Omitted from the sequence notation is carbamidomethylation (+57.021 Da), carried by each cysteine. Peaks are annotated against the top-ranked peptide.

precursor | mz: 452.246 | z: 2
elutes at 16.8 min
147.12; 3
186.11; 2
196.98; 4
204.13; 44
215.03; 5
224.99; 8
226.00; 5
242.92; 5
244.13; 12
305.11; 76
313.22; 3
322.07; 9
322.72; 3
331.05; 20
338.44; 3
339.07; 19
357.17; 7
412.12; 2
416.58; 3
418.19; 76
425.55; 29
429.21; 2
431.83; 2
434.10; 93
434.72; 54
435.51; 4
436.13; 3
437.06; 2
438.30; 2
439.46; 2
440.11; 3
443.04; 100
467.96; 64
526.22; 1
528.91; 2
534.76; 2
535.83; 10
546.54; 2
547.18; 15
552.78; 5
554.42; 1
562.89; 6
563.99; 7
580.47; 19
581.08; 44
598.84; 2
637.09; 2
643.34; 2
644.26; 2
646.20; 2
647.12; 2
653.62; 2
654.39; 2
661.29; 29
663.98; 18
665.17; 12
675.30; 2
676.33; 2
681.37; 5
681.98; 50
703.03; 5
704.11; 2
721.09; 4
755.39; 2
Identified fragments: 147.12 y1; 186.11 y2-H2O; 204.13 y2; 215.03 a2; 224.99 b2-H2O; 305.11 y3; 331.05 y6++; 339.07 b3-H2O; 357.17 b3; 418.19 y4; 443.04 precursor-H2O++; 547.18 y5; 661.29 y6
Ranked matches:
  ELNELTGK [0.99]
Chemical formula: C38H66N10O15 | Calculated monoisotopic mass: 902.4709 Da | Explained intensity: 43% | Bond coverage: 6 of 7 | Protein's organism: Trichococcus patagoniensis | Precursor neutral mass: 902.477 Da | Residues the ladder does not order: E1-L2

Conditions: Origin (species): Trichococcus patagoniensis. Recorded for this sample: strain: DSM 18806T; material: cells; treatment: growth at 30 °C; extract: French press lysate, in-gel tryptic digest; fraction: gel slice c. Protease used: trypsin. The instrument in this experiment was LTQ Orbitrap; ions were fragmented by CID. The fragment scans are low resolution (about ±0.5 m/z).